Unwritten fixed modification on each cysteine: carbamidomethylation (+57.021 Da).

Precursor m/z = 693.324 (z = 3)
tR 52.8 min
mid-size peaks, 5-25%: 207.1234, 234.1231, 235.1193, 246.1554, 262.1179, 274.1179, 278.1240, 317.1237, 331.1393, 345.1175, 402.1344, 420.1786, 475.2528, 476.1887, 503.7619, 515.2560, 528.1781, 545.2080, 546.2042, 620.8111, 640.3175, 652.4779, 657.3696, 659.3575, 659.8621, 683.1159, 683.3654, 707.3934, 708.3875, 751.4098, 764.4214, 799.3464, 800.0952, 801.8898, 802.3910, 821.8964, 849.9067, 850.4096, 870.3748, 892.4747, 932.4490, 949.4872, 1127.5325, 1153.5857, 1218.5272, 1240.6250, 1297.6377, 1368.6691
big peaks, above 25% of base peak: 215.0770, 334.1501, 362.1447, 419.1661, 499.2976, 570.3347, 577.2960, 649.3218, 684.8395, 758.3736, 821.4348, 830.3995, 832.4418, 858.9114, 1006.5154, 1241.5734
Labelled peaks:
m/z 246.1554: y2 +AR
m/z 499.2976: y5 +PGV
m/z 570.3347: y6 +A
m/z 707.3934: y7 +H
m/z 764.4214: y8 +G
m/z 821.4348: y9 +G
m/z 892.4747: y10 +A
m/z 949.4872: y11 +G
m/z 475.2528: y11++
m/z 1006.5154: y12 +G
m/z 503.7619: y12++
m/z 1153.5857: y13 +F
m/z 577.2960: y13++
m/z 1240.6250: y14 +S
m/z 620.8111: y14++
m/z 1297.6377: y15 +G
m/z 649.3218: y15++
m/z 1368.6691: y16 +A
m/z 684.8395: y16++
m/z 758.3736: y17++ +F
m/z 801.8898: y18++ +S
m/z 830.3995: y19++ +G
m/z 858.9114: y20++ +G
m/z 932.4490: y21++ +F
m/z 215.0770: b2 +[+43.0058]-GN
m/z 362.1447: b3 +F
m/z 419.1661: b4 +G
m/z 476.1887: b5 +G
m/z 640.3175: y15-H2O++
m/z 849.9067: y20-H2O++
m/z 345.1175: b3-NH3
m/z 545.2080: b6-H2O
m/z 334.1501: a3
m/z 234.1231: internal NF-CO
m/z 262.1179: internal NF
m/z 802.3910: y18++ iso1
m/z 850.4096: y20-H2O++ iso1
Ranking:
- [+43.0058]-GNFGGSFAGSFGGAGGHAPGVAR (0.99)
Elemental formula: C90H128N30O28; Calculated mass: 2076.9514 Da; Share of listed intensity explained: 73%; Bonds covered: 18 of 22; From protein: Heterogeneous nuclear ribonucleoprotein M (HNRNPM, P52272); Taxon: Homo sapiens; Residues the ladder does not order: G1-N2, P19-V21, A22-R23

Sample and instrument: Biological source: Homo sapiens. Conditions of this sample: strain: BT-474; material: cultured breast cancer cells; extract: full proteome, hydrophilic strong anion exchange fractionation; fraction: 3. Peptides were produced with trypsin as the protease. Method used for fragmentation: HCD.